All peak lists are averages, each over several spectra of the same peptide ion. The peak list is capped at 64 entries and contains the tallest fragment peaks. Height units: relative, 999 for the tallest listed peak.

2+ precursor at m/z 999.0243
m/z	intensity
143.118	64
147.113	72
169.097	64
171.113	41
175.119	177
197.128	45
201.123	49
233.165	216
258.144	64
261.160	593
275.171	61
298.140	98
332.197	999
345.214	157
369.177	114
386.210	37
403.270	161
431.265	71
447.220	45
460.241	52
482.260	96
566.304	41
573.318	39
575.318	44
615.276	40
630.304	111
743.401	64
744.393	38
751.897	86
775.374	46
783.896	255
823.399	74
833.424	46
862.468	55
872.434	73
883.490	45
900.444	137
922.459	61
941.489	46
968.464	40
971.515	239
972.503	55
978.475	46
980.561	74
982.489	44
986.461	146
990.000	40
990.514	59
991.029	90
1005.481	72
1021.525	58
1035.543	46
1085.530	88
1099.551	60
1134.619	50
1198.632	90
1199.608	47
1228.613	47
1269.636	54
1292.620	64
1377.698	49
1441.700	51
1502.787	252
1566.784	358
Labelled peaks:
143.118	internal-AV-CO
147.113	y1
169.097	internal-PA
171.113	internal-AV
197.128	internal-VP
233.165	a2
258.144	y2-NH3
261.160	b2
275.171	y2
298.140	internal-PAE
332.197	b3
369.177	internal-PAEA
403.270	a4
431.265	b4
447.220	y4
482.260	internal-PAEAL
575.318	y5
751.897	y14-CH4SO++
783.896	y14++
823.399	y7
833.424	y15++
922.459	y8-CH4SO
986.461	y8
990.514	precursor-NH3++
991.029	precursor-NH3++ M+1
1021.525	y9-CH4SO
1085.530	y9
1134.619	y10-CH4SO
1502.787	y14-CH4SO
1566.784	y14
Candidate: FLAVPAEALVYTM[Oxidation]KGDQK
Probability correct: 99%
PTMs: oxidation on M13 | Calculated monoisotopic mass: 1996.0339 Da | Protein match: Glycine--tRNA ligase beta subunit (glyS, P00961) | Order taken from the database: F1-L2, P5-L9, T12-M13, G15-D16

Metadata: Organism(s): Escherichia coli. Method used for fragmentation: HCD.